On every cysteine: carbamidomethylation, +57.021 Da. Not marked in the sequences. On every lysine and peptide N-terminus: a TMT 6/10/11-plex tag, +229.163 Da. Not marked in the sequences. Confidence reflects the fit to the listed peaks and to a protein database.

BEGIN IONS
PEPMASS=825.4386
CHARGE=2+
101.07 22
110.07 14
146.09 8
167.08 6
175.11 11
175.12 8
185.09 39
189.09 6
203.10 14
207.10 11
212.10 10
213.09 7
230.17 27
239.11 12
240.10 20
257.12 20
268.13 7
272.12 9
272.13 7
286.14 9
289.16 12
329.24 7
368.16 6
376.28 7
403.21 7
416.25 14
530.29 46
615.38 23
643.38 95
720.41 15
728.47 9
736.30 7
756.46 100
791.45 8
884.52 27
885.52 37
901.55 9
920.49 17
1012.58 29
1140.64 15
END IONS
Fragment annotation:
207.10	y(2)
416.25	b(1)
530.29	b(2)
643.38	b(3)
756.46	b(4)
884.52	b(5)
1012.58	b(6)
1140.64	b(7)
189.09	y(2)-H2O
615.38	a(3)
728.47	a(4)
175.11	internal TT-CO
185.09	internal TT-H2O
203.10	internal TT
257.12	internal QQ
101.07	imm. Q
230.17	tag ion
Suggested sequence: WNLLQQQTTTTS
Conf.: 99%
Modified residues: only the fixed ones | Monoisotopic mass: 1648.8623 Da | Share of listed intensity explained: 67% | Bonds covered: 8 of 11 | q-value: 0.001 | From protein: Keratin, type II cytoskeletal 4 (KRT4, P19013) | Residues whose order the peaks leave open: T11-S12

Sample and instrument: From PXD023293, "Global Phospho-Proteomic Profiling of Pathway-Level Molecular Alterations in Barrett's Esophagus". The sample is from Homo sapiens. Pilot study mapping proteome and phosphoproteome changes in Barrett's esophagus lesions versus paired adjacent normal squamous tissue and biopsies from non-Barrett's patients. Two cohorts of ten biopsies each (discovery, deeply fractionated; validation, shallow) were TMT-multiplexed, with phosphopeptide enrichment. The sample: material: esophageal biopsy; multiplexed: Barrett's esophagus, paired adjacent normal and non-Barrett's control biopsies. Protease: trypsin. The peptides were measured on Q Exactive HF-X. Note that fragments of known charge are reported as if singly charged.